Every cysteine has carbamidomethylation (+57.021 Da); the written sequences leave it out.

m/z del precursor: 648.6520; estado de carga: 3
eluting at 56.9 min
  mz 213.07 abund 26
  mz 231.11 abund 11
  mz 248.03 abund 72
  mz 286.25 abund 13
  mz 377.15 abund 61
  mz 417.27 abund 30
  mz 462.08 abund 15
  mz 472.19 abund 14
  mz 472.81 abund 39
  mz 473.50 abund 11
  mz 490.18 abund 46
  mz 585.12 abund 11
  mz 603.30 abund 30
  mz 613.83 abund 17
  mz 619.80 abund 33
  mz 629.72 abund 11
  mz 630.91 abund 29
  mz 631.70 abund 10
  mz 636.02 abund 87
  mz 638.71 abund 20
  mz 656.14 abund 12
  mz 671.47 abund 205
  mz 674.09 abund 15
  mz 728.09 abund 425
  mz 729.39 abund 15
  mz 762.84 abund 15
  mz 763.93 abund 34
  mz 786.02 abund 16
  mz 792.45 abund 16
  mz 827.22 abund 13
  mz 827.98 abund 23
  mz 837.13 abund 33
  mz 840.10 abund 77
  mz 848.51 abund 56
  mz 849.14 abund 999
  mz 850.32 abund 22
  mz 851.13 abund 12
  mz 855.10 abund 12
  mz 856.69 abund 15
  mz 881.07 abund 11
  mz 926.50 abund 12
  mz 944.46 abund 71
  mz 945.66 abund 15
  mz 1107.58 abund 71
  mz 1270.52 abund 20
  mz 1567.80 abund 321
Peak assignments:
  944.46 y8
  472.81 y8^2
  1107.58 y9
  1270.52 y10
  636.02 y10^2
  671.47 y11^2
  728.09 y12^2
  1567.80 y13
  849.14 y14^2
  619.80 y15^3
  248.03 b2
  377.15 b3
  490.18 b4
  603.30 b5
  840.10 y14-H2O^2
  945.66 y8 iso1
Best hit: SCEILAYYPTDNEIKK, probability 99%
PTMs: only the fixed ones | Chemical formula: C86H134N20O29S | Monoisotopic mass: 1942.9346 Da | Intensity explained: 82% | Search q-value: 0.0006 | Stretches of unproven order: P9-K16

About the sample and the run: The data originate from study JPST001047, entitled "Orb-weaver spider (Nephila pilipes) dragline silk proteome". Sample origin: Nephila pilipes. Sample conditions: material: dragline silk. The proteins underwent trypsin digestion. Acquired on LTQ Orbitrap. MS2 resolution: low (0.5 m/z tolerance).